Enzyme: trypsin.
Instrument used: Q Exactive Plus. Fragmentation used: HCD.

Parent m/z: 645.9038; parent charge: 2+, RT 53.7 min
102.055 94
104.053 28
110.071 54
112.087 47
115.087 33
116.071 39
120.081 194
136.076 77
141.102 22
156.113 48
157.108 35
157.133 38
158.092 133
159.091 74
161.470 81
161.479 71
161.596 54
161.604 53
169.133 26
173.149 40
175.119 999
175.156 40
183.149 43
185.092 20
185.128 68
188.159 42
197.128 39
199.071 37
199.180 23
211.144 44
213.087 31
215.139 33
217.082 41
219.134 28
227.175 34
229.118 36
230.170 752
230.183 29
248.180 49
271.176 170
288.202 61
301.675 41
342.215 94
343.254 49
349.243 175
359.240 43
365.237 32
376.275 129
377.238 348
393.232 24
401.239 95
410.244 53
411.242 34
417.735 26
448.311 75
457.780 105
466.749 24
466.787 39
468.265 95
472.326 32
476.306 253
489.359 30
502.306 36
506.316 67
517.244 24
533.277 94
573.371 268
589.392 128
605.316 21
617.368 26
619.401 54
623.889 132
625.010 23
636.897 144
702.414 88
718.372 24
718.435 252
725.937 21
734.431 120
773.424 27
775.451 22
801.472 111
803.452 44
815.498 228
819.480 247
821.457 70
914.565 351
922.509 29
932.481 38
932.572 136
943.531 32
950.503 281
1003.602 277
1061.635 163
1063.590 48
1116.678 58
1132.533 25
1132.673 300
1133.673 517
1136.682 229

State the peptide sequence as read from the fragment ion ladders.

In neutral form, the 2+ precursor at m/z 645.9038 has a mass of 1289.793 Da.

From a start of water plus a proton (19.018), the y ions read from the C-terminal end:
y1 175.119: +156.101 = R
y2 288.202: +113.083 = L/I
y3 359.240: +71.038 = A
y4 472.326: +113.086 = L/I
y5 573.371: +101.045 = T
y6 702.414: +129.043 = E
y7 815.498: +113.084 = L/I
y8 914.565: +99.067 = V
From the end of the y ladder to the whole peptide (MH+): 376.24 = F with the terminal +229.16

Take a proton (1.007) as the start and read the b series from the N-terminus:
b1 377.238: +376.231 = F with the terminal +229.16
b2 476.306: +99.068 = V
b3 589.392: +113.086 = L/I
b4 718.435: +129.043 = E
b5 819.480: +101.045 = T
b6 932.572: +113.092 = L/I
b7 1003.602: +71.030 = A
b8 1116.678: +113.076 = L/I
Taking water and the last b ion from MH+ leaves 156.11 = R

The spectrum is assigned to [TMT6plex]-FVLETLALR, calculated mass 1289.791 Da. Note that the steps do not separate L from I.

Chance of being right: 99%
Peak labels: imm. E 102.055, imm. R-NH3 112.087, imm. F 120.081, y1-H2O 157.108, LA-CO internal 157.133, y1-NH3 158.092, y1 175.119, LA internal 185.128, TL-H2O internal 197.128, TL internal 215.139, intact tag 230.170, y2-NH3 271.176, y2 288.202, y3-NH3 342.215, a1 349.243, y3 359.240, b1 377.238, a2 448.311, y4 472.326, b2 476.306, y5 573.371, b3 589.392, p-H2O^2 636.897, y6 702.414, b4 718.435, b5-H2O 801.472, y7 815.498, b5 819.480, y8 914.565, b6 932.572, b7 1003.602, b8 1116.678